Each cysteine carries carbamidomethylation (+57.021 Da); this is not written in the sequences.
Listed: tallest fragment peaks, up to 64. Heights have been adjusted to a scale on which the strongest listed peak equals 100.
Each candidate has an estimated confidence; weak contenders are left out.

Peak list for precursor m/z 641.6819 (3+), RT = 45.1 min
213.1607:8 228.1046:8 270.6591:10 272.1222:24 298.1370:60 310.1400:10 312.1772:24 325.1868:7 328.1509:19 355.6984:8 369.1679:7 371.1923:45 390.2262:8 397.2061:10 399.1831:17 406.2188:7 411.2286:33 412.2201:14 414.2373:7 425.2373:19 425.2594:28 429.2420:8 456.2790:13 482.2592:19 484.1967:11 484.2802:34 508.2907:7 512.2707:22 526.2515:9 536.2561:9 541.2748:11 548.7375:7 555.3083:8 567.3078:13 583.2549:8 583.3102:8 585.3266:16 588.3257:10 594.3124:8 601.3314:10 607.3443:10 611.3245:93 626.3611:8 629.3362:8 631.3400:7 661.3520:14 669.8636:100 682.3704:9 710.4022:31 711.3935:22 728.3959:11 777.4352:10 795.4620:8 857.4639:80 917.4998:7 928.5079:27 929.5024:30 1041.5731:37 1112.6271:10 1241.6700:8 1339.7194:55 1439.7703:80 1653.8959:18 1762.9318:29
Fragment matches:
213.1607 → internal VL
272.1222 → b3
310.1400 → internal TPE-H2O
312.1772 → y2
328.1509 → internal TPE
355.6984 → y6²⁺
371.1923 → b4
425.2594 → y3
429.2420 → y7²⁺
456.2790 → a5
482.2592 → internal PEALA
484.2802 → b5
567.3078 → b6-H2O
585.3266 → b6
611.3245 → y5
661.3520 → y12-NH3²⁺
669.8636 → y12²⁺
682.3704 → b7
710.4022 → y6
711.3935 → y13-H2O²⁺
857.4639 → y7
917.4998 → y17-H2O²⁺
928.5079 → y8
1041.5731 → y9
1112.6271 → y10
1241.6700 → y11
1439.7703 → y13
1762.9318 → y16-H2O
Best hit: AAEVLTPEALAFVADLHR, 0.99
PTMs: none
Share of listed intensity explained: 62%
Cleavages seen: 13 of 17
Organism: Caulobacter vibrioides
Observed mass: 1922.024 Da
Order taken from the database: A1-E3, A14-D15, H17-R18

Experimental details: The sample material stems from Caulobacter vibrioides NA1000. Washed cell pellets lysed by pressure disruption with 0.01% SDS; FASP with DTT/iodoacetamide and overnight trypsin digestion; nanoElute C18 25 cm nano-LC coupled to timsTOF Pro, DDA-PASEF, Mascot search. Recorded for this sample: strain: NA1000; material: whole cells. Enzyme: trypsin. Instrument | timsTOF Pro.